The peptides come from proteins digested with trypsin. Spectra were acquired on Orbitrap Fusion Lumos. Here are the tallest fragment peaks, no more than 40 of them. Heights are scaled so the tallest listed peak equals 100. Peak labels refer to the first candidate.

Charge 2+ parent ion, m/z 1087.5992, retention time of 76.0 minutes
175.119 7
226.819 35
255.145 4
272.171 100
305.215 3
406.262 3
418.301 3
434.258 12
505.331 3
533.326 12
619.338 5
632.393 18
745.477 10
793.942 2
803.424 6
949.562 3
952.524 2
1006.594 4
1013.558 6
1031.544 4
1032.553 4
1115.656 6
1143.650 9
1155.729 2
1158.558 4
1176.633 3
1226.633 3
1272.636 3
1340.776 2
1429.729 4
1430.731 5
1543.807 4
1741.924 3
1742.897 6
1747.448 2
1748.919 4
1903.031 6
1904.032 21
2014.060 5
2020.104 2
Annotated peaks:
* 175.119 = y1
* 272.171 = y2
* 1031.544 = y9
* 1429.729 = y13
* 434.258 = b1
* 533.326 = b2
* 632.393 = b3
* 745.477 = b4
* 949.562 = b6
* 1006.594 = b7
* 1143.650 = b8
* 1903.031 = b15
* 255.145 = y2-NH3
* 406.262 = a1
* 505.331 = a2
* 1115.656 = a8
* 305.215 = intact tag
* 1032.553 = y9 13C
* 1430.731 = y13 13C
Match: [TMTpro]-EVVIGFGHPVYTIADPR - confident
Mods: a TMTpro tag on the N-terminus
Chemical formula: C95[13C]7H157N23[15N]2O27
Matched intensity: 63%
Cleavages seen: 9 of 16
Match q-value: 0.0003